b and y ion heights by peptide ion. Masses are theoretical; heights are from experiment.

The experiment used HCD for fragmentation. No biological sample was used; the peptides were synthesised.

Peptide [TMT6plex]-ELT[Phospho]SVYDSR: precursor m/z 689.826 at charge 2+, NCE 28
262.151 ... 100.0 <y2>
726.342 ... 14.0 <y6>
1117.502 ... 12.0 <b7>
359.213 ... 11.0 <b1>
175.119 ... 7.0 <y1>
472.297 ... 6.0 <b2>
540.241 ... 4.0 <y4>
377.178 ... 3.0 <y3>
1002.475 ... 3.0 <b6>
839.411 ... 2.0 <b5>
639.310 ... 1.0 <y5>
653.311 ... 1.0 <b3>

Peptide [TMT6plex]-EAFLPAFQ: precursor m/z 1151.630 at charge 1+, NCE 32
577.318 ... 100.0 <b3>
690.402 ... 88.0 <b4>
430.250 ... 30.0 <b2>
858.492 ... 19.0 <b6>
462.235 ... 12.0 <y4>
359.213 ... 11.0 <b1>
1005.561 ... 10.0 <b7>
294.145 ... 8.0 <y2>
787.455 ... 6.0 <b5>
575.319 ... 4.0 <y5>
147.076 ... 2.0 <y1>

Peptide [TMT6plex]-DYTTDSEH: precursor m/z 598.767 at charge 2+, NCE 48
156.077 ... 100.0 <y1>
345.197 ... 47.0 <b1>
825.383 ... 28.0 <b5>
508.260 ... 21.0 <b2>
609.308 ... 9.0 <b3>
710.356 ... 6.0 <b4>
285.119 ... 3.0 <y2>
372.151 ... 3.0 <y3>

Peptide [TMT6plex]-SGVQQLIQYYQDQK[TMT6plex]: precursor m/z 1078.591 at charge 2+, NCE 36
504.334 ... 100.0 <y2>
842.493 ... 79.0 <b6>
729.409 ... 76.0 <b5>
955.577 ... 50.0 <b7>
601.351 ... 40.0 <b4>
473.292 ... 38.0 <b3>
1201.605 ... 38.0 <y7>
910.483 ... 37.0 <y5>
1083.636 ... 37.0 <b8>
376.276 ... 36.0 <y1>
1073.547 ... 35.0 <y6>
619.361 ... 28.0 <y3>
1314.689 ... 26.0 <y8>
747.420 ... 22.0 <y4>
374.224 ... 20.0 <b2>
1246.699 ... 18.0 <b9>
1652.848 ... 17.0 <b12>
317.202 ... 16.0 <b1>
1427.773 ... 12.0 <y9>
1409.763 ... 10.0 <b10>
1555.832 ... 9.0 <y10>
1537.821 ... 6.0 <b11>
1683.890 ... 6.0 <y11>
1780.907 ... 2.0 <b13>
1839.980 ... 2.0 <y13>

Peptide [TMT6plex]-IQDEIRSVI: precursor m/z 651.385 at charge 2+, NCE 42
586.340 ... 100.0 <b3>
715.382 ... 97.0 <b4>
716.430 ... 49.0 <y6>
587.388 ... 47.0 <y5>
343.254 ... 42.0 <b1>
492.787 ... 32.0 <b6++>
474.303 ... 29.0 <y4>
471.313 ... 23.0 <b2>
828.466 ... 21.0 <b5>
959.516 ... 20.0 <y8>
231.170 ... 12.0 <y2>
536.303 ... 10.0 <b7++>
831.457 ... 9.0 <y7>
132.102 ... 7.0 <y1>
585.838 ... 5.0 <b8++>
984.568 ... 1.0 <b6>

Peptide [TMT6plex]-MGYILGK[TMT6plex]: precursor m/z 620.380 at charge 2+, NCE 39
433.297 ... 100.0 <y2>
581.295 ... 100.0 <b3>
546.381 ... 93.0 <y3>
694.380 ... 79.0 <b4>
361.211 ... 57.0 <b1>
879.550 ... 56.0 <y6>
659.465 ... 45.0 <y4>
418.232 ... 43.0 <b2>
376.276 ... 40.0 <y1>
807.464 ... 38.0 <b5>
822.529 ... 16.0 <y5>
864.485 ... 11.0 <b6>

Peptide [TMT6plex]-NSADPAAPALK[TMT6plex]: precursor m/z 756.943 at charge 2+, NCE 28
617.309 ... 100.0 <b4>
896.577 ... 38.0 <y7>
657.450 ... 30.0 <y4>
376.276 ... 18.0 <y1>
344.213 ... 10.0 <b1>
856.436 ... 10.0 <b7>
502.282 ... 8.0 <b3>
431.245 ... 7.0 <b2>
489.360 ... 6.0 <y2>
728.487 ... 6.0 <y5>
785.399 ... 4.0 <b6>
1011.604 ... 2.0 <y8>
560.397 ... 1.0 <y3>
714.362 ... 1.0 <b5>
799.524 ... 1.0 <y6>
1024.526 ... 1.0 <b9>
1137.610 ... 1.0 <b10>
1169.673 ... 1.0 <y10>

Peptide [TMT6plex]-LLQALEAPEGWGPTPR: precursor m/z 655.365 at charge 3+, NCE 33
655.434 ... 100.0 <b4>
584.397 ... 52.0 <b3>
996.490 ... 43.0 <y9>
897.561 ... 26.0 <b6>
768.518 ... 23.0 <b5>
527.294 ... 21.0 <y5>
770.394 ... 20.0 <y7>
498.749 ... 19.0 <y9++>
968.598 ... 19.0 <b7>
456.338 ... 15.0 <b2>
343.254 ... 13.0 <b1>
470.272 ... 9.0 <y4>
1067.527 ... 7.0 <y10>
272.172 ... 6.0 <y2>
175.119 ... 5.0 <y1>
713.373 ... 5.0 <y6>
1196.569 ... 5.0 <y11>
534.267 ... 2.0 <y10++>

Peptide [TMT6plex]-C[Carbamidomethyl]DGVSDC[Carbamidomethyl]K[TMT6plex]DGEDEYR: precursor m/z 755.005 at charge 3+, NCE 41
338.182 ... 100.0 <y2>
768.316 ... 94.0 <y6>
467.225 ... 69.0 <y3>
175.119 ... 68.0 <y1>
505.228 ... 67.0 <b2>
863.377 ... 40.0 <b6>
562.249 ... 37.0 <b3>
748.350 ... 35.0 <b5>
898.895 ... 27.0 <b12++>
390.201 ... 22.0 <b1>
661.318 ... 22.0 <b4>
700.819 ... 22.0 <y9++>
582.252 ... 20.0 <y4>
879.894 ... 13.0 <y13++>
883.343 ... 11.0 <y7>
963.417 ... 6.0 <b13++>
1044.948 ... 6.0 <b14++>
690.836 ... 5.0 <b8++>
841.382 ... 5.0 <b11++>
1023.407 ... 5.0 <b7>
1602.690 ... 5.0 <y11>
776.860 ... 4.0 <b10++>
801.849 ... 4.0 <y11++>
620.804 ... 2.0 <y8++>
711.294 ... 2.0 <y5>
758.333 ... 2.0 <y10++>
937.407 ... 2.0 <y14++>
1240.601 ... 2.0 <y8>
851.383 ... 1.0 <y12++>